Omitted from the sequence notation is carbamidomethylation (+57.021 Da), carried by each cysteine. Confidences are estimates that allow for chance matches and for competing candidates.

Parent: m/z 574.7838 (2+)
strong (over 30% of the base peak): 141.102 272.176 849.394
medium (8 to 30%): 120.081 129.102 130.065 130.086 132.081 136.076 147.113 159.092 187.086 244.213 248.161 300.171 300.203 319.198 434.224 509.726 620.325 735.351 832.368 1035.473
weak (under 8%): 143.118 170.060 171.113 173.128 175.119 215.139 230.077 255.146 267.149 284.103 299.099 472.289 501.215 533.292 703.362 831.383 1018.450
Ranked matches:
* LWNDSVDATK, probability 99%
Precursor error: +1.8 ppm
Cleavages seen: 9 of 9
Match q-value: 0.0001
Organism: Entamoeba histolytica
Neutral mass: 1147.553 Da
Stretches of unproven order: none
Peak labels:
849.394: y8
272.176: a2
159.092: immonium W
300.171: b2
735.351: y7
434.224: y4
147.113: y1
1035.473: y9
620.325: y6
129.102: y1-H2O
319.198: y3
832.368: y8-NH3
248.161: y2
130.086: y1-NH3
509.726: y9-NH3++
267.149: y5++
1018.450: y9-NH3
533.292: y5
831.383: y8-H2O
230.077: int(ND)

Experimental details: Organism(s): Entamoeba histolytica HM-1:IMSS. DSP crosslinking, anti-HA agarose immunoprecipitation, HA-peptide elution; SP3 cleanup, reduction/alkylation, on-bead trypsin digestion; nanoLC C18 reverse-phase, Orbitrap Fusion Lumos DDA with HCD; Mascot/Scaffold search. Recorded for this sample: strain: HM-1:IMSS; material: trophozoites; genotype: empty vector (pEhEx-HA mock); treatment: DSP crosslinking; medium: BIS medium; extract: anti-HA co-immunoprecipitation eluate. Digested with trypsin. Spectrometer: Orbitrap Fusion Lumos.